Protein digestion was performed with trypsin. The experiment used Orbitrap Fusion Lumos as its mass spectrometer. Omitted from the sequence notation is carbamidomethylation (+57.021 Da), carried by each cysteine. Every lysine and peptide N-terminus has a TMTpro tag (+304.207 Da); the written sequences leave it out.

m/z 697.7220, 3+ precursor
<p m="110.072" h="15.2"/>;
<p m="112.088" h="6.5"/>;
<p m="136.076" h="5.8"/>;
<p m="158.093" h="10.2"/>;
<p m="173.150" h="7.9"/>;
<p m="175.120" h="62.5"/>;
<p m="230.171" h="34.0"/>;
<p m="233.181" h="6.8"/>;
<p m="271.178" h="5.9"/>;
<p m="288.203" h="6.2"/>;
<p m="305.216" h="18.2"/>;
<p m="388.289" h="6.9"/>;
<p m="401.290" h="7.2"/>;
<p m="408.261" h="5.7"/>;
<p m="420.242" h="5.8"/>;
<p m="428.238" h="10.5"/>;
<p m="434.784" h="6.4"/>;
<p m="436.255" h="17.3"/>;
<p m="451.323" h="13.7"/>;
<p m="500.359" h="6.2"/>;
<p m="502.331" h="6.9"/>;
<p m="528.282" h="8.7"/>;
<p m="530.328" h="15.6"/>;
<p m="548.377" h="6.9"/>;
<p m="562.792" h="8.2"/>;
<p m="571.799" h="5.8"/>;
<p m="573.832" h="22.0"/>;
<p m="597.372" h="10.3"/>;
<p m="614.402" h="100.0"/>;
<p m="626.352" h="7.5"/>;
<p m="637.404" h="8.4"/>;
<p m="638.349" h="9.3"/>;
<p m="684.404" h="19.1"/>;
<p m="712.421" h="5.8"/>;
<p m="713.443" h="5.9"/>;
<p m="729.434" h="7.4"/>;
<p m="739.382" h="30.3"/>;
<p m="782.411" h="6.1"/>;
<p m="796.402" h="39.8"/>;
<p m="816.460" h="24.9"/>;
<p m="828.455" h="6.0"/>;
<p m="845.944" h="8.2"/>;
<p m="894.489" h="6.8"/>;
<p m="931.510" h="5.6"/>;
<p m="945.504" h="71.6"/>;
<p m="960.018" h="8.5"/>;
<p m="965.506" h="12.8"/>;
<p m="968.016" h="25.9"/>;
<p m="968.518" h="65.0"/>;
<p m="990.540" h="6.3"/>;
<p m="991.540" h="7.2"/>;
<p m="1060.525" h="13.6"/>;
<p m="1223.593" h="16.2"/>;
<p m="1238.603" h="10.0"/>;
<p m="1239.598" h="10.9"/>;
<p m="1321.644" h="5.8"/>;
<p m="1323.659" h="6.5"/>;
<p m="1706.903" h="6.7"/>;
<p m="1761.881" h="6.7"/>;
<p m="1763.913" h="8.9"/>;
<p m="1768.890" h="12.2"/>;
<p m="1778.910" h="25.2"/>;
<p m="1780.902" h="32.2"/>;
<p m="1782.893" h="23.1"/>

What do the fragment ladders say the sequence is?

The precursor at m/z 697.7220, charge 3+, has a neutral mass of 2090.144 Da.

y series | from C-terminus | start H2O + H+ (19.018):
y1 175.120: +156.102 = R
y2 288.203: +113.083 = L/I
y3 401.290: +113.087 = L/I
y4 500.359: +99.069 = V
y5 614.402: +114.043 = N
y6 729.434: +115.032 = D
y7 816.460: +87.026 = S
y8 945.504: +129.044 = E
y9 1060.525: +115.021 = D
y10 1223.593: +163.068 = Y
Interval from the last y ion to the full peptide (MH+): 867.56 = a gap that could be K(+304.21) + M, after taking off the terminal +304.21

Partial sequence: <gap 867.56>YDESDNVLLR. L is written for L/I.

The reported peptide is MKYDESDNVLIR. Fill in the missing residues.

867.56 Da is [+304.2071]-MK[+304.2071], whose residues add up to 867.550.
Its calculated mass is 2090.133 Da, and the precursor gives 2090.144.

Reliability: high
Ions assigned: y1 +R 175.120 | y2 +I 288.203 | y3 +L 401.290 | y4 +V 500.359 | y5 +N 614.402 | y6 +D 729.434 | y7 +S 816.460 | y8 +E 945.504 | y9 +D 1060.525 | y10 +Y 1223.593 | y11++ +K 828.455 | b1 +M 436.255 | b2++ +K 434.784 | b4++ +YD 573.832 | b5++ +E 638.349 | b7++ +SD 739.382 | b8++ +N 796.402 | b9++ +V 845.944 | y1-NH3 158.093 | y2-NH3 271.178 | y5-NH3 597.372 | a1 408.261 | Imm-R-NH3 112.088 | Imm-Y 136.076 | intact tag 305.216